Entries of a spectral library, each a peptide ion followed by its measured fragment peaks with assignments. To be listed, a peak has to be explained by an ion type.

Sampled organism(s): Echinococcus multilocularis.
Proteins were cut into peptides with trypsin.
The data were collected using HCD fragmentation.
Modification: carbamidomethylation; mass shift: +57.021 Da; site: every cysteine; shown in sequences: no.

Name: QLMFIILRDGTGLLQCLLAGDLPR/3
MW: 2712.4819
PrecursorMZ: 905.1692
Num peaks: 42
214.15 72 a2
224.14 32 b2-H2O
225.12 11 b2-NH3
242.15 59 b2
255.15 26 y2-NH3
272.17 41 y2
355.18 11 b3-H2O
356.16 26 b3-NH3
373.19 34 b3
385.26 100 y3
392.20 9 internal-LMF
402.18 10 internal-LQC
500.28 10 y4
503.23 21 b4-NH3
520.26 8 b4
557.30 54 y5
562.79 11 y10-H2O^2
616.32 9 b5-NH3
628.34 93 y6
664.36 10 b12-H2O^2
713.39 10 y13^2
720.90 8 b13-H2O^2
724.41 11 y7-NH3
741.43 75 y7
841.48 9 b15-H2O^2
854.51 42 y8
899.50 13 parent-NH3^3
927.99 14 y17^2
984.54 22 y18^2
1014.54 71 y9
1041.08 36 y19^2
1097.62 24 y20^2
1125.58 15 y10-NH3
1142.60 41 y10
1171.16 47 y21^2
1228.17 9 y22-NH3^2
1236.68 69 y22^2
1255.68 13 y11
1328.70 11 b12-NH3
1345.72 9 b12
1571.88 10 b14
1583.85 8 y15
How sure: 0.99

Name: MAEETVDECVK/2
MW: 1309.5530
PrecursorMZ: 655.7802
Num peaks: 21
102.06 17 E immonium
104.05 68 M immonium
129.10 48 y1-H2O
130.09 22 y1-NH3
133.04 35 C(cam) immonium
147.11 35 y1
175.09 100 a2
203.08 89 b2
246.18 14 y2
332.13 25 b3
405.11 13 internal-DEC
406.21 26 y3
517.24 12 y4-H2O
535.25 29 y4
650.28 55 y5
749.35 33 y6
850.40 49 y7
961.42 11 y8-H2O
979.44 29 y8
1108.49 25 y9
1179.52 14 y10
How sure: 0.90